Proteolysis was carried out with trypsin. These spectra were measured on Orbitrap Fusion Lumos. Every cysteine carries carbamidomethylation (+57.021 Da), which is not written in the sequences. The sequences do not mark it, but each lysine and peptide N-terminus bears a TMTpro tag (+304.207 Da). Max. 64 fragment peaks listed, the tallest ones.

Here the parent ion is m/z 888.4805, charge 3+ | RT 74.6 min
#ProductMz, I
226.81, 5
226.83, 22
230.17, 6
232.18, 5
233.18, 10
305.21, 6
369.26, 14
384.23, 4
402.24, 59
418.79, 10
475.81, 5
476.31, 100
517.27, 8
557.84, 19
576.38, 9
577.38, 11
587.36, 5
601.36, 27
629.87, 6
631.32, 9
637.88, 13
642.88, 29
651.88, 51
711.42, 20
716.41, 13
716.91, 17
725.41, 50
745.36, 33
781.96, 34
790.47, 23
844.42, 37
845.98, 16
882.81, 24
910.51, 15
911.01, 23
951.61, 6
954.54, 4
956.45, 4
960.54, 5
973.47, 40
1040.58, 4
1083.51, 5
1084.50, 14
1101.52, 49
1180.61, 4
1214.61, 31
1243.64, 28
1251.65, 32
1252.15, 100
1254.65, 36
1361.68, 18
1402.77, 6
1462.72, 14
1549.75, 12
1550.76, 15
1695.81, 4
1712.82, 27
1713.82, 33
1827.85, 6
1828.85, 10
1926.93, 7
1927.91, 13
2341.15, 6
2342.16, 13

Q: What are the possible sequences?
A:
#1 KVDYSTFLQEVNNDQVR: very strong

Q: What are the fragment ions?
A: 305.21 [tag ion]; 369.26 [b1++]; 384.23 [y3-H2O]; 402.24 [y3]; 418.79 [b2++]; 476.31 [b3++]; 517.27 [y4]; 557.84 [b4++]; 601.36 [b5++]; 631.32 [y5]; 642.88 [b6-H2O++]; 651.88 [b6++]; 716.41 [b7-H2O++]; 716.91 [b7-H2O++ 13C]; 725.41 [b7++]; 745.36 [y6]; 781.96 [b8++]; 844.42 [y7]; 845.98 [b9++]; 882.81 [prec-NH3+++]; 910.51 [b10++]; 911.01 [b10++ 13C]; 951.61 [b3]; 956.45 [y8-NH3]; 973.47 [y8]; 1083.51 [y9-H2O]; 1084.50 [y9-NH3]; 1101.52 [y9]; 1214.61 [y10]; 1361.68 [y11]; 1462.72 [y12]; 1549.75 [y13]; 1550.76 [y13 13C]; 1712.82 [y14]; 1713.82 [y14 13C]; 1827.85 [y15]; 1828.85 [y15 13C]; 1926.93 [y16]